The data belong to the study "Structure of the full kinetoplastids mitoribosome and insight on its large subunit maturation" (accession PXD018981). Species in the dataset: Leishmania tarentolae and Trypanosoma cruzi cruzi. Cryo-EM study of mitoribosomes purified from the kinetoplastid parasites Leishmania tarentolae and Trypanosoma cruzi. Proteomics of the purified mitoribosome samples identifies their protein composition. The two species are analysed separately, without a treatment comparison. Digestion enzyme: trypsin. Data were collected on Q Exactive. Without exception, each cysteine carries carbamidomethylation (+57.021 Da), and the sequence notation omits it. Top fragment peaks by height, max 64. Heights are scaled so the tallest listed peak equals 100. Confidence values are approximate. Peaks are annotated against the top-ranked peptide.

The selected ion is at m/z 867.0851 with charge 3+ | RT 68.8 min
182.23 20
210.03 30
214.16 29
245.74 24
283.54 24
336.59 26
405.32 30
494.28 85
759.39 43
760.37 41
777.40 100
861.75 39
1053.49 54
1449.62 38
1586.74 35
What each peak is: 494.28 (y3), 777.40 (y6), 1586.74 (b14), 1053.49 (b19^2), 759.39 (y6-H2O), 760.37 (y6-NH3), 214.16 (a2)
Candidate sequences: {"QLSSDGEREAFTQHHVPADRYR": 0.60}